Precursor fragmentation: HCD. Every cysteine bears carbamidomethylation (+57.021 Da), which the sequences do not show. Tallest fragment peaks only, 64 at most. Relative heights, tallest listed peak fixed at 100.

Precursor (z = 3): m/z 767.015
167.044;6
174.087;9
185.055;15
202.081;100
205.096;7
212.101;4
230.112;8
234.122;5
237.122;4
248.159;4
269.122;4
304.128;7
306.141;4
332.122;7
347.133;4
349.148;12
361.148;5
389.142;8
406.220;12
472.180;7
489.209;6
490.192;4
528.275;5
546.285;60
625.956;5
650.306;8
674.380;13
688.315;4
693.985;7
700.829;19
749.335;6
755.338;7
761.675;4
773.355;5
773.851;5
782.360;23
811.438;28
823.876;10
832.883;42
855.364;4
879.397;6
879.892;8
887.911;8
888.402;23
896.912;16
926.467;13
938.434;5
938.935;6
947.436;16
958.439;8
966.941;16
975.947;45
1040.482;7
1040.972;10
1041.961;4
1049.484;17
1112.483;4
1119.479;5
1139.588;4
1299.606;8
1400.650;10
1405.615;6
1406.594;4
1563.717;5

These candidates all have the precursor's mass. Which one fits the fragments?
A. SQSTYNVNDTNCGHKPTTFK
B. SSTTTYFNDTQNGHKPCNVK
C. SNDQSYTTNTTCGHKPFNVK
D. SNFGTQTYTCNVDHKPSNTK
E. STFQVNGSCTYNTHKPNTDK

SNFGTQTYTCNVDHKPSNTK (D). The counts of b and y ions that match are 0 for A, 0 for B, 2 for C, 19 for D and 0 for E.

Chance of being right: 99%
Fragment assignments:
b2: 202.081
y5: 546.285
y17^2: 975.947
y14^2: 832.883
y7: 811.438
y13^2: 782.360
y15-17^2: 888.402
y12^2: 700.829
y18^2: 1049.484
y15^2: 896.912
y17-18^2: 966.941
y16^2: 947.436
b2-17: 185.055
y8: 926.467
y6: 674.380
b3: 349.148
y7^2: 406.220
y14-18^2: 823.876
y18-17^2: 1040.972
y12: 1400.650
a2: 174.087
y15-18^2: 887.911
b4-17: 389.142
int(TQ): 230.112
y11^2: 650.306
y11: 1299.606
b3-17: 332.122
y18-18^2: 1040.482
int(FG): 205.096
y16-18^2 isotope: 938.935
b5-18: 489.209
y13-17^2: 773.851
y5-18: 528.275
y13-18^2: 773.355
y16-18^2: 938.434
y13: 1563.717
y2: 248.159
b5-17: 490.192
int(FGT): 306.141
int(TQ-18): 212.101